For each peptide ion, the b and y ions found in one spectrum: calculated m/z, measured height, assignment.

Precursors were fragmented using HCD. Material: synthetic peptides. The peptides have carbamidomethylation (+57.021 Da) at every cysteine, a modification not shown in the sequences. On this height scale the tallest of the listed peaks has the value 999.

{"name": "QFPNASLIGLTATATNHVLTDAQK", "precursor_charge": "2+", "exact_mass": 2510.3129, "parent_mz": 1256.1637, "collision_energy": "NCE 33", "masses": [147.113, 275.171, 276.134, 346.208, 373.187, 461.235, 558.267, 562.283, 675.367, 758.383, 774.436, 871.467, 877.476, 911.495, 1025.537, 1118.600, 1119.082, 1126.585, 1197.622, 1298.670, 1369.707, 1470.755, 1583.839, 1640.860, 1737.892, 1753.944, 1867.028, 1954.060], "heights": [103, 137, 169, 214, 58, 121, 76, 352, 504, 138, 289, 94, 71, 308, 171, 193, 344, 226, 220, 296, 455, 597, 244, 999, 72, 303, 120, 79], "assignment": ["y1", "y2", "b2", "y3", "b3", "y4", "b5", "y5", "y6", "b7", "y7", "b8", "y17^2", "y8", "y9", "y22^2", "b22^2", "y10", "y11", "y12", "y13", "y14", "y15", "y16", "b17", "y17", "y18", "y19"]}

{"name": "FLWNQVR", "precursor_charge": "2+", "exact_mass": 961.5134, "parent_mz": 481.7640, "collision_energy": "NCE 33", "masses": [175.119, 261.160, 274.187, 402.246, 516.289, 702.368, 815.452], "heights": [228, 61, 49, 44, 305, 999, 130], "assignment": ["y1", "b2", "y2", "y3", "y4", "y5", "y6"]}

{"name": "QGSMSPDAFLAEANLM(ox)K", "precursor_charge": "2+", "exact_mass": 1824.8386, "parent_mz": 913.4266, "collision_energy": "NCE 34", "masses": [147.113, 186.087, 273.119, 294.148, 407.232, 521.275, 592.312, 721.355, 792.392, 905.476, 1052.544, 1335.661, 1422.693], "heights": [460, 569, 703, 601, 236, 285, 438, 340, 549, 387, 277, 999, 270], "assignment": ["y1", "b2", "b3", "y2", "y3", "y4", "y5", "y6", "y7", "y8", "y9", "y12", "y13"]}

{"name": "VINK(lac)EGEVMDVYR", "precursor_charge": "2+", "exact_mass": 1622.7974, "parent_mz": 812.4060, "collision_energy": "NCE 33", "masses": [175.119, 213.160, 327.203, 338.182, 437.251, 527.319, 552.278, 656.361, 683.318, 782.387, 911.429, 941.494, 968.451, 1097.493, 1297.609, 1411.652], "heights": [300, 152, 107, 132, 233, 101, 107, 34, 227, 287, 113, 34, 999, 724, 256, 358], "assignment": ["y1", "b2", "b3", "y2", "y3", "b4", "y4", "b5", "y5", "y6", "y7", "b8", "y8", "y9", "y10", "y11"]}

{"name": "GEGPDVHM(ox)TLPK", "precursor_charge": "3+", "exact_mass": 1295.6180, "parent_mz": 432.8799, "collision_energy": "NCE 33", "masses": [147.113, 187.071, 244.093, 244.166, 357.250, 371.699, 421.234, 458.297, 478.747, 527.273, 555.784, 605.333, 742.392, 841.460, 956.487], "heights": [481, 405, 28, 999, 59, 117, 69, 69, 56, 58, 90, 106, 108, 58, 73], "assignment": ["y1", "b2", "b3", "y2", "y3", "y6^2", "y7^2", "y4", "y8^2", "y9^2", "y10^2", "y5", "y6", "y7", "y8"]}

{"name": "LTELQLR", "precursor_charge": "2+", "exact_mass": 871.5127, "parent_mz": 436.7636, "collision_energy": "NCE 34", "masses": [175.119, 215.139, 288.203, 344.182, 416.262, 529.346, 658.388, 759.436], "heights": [385, 216, 101, 25, 189, 541, 999, 935], "assignment": ["y1", "b2", "y2", "b3", "y3", "y4", "y5", "y6"]}

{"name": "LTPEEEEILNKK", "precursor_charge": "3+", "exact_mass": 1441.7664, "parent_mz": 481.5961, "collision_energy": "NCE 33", "masses": [147.113, 215.139, 275.208, 389.251, 502.335, 566.298, 614.825, 615.419, 744.461, 873.504, 1002.547, 1131.589], "heights": [395, 474, 230, 362, 494, 158, 999, 214, 134, 190, 361, 331], "assignment": ["y1", "b2", "y2", "y3", "y4", "y9^2", "y10^2", "y5", "y6", "y7", "y8", "y9"]}

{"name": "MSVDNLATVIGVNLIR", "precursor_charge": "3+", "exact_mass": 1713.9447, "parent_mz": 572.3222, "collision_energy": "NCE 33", "masses": [175.119, 219.080, 288.203, 307.703, 318.148, 392.756, 401.287, 433.175, 515.330, 547.218, 614.398, 660.302, 671.420, 731.339, 784.504, 832.387, 883.572, 931.455, 984.620, 1055.657], "heights": [96, 38, 45, 6, 7, 19, 42, 19, 183, 63, 155, 84, 999, 21, 559, 30, 104, 17, 142, 24], "assignment": ["y1", "b2", "y2", "y5^2", "b3", "y7^2", "y3", "b4", "y4", "b5", "y5", "b6", "y6", "b7", "y7", "b8", "y8", "b9", "y9", "y10"]}

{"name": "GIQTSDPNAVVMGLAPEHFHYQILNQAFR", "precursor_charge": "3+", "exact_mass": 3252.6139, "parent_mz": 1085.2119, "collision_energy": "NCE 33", "masses": [171.113, 175.119, 299.171, 393.224, 400.219, 635.326, 748.410, 787.405, 861.494, 900.452, 935.971, 989.553, 1021.024, 1086.544, 1136.078, 1152.616, 1185.612, 1289.675, 1326.679, 1436.743, 1478.232, 1573.802, 1799.898, 1870.935], "heights": [601, 341, 491, 208, 203, 245, 362, 324, 309, 999, 507, 604, 554, 578, 800, 731, 481, 909, 848, 494, 175, 321, 802, 408], "assignment": ["b2", "y1", "b3", "y3", "b4", "y5", "y6", "y12^2", "y7", "y14^2", "y15^2", "y8", "y17^2", "y18^2", "y19^2", "y9", "y20^2", "y10", "y23^2", "y11", "y26^2", "y12", "y14", "y15"]}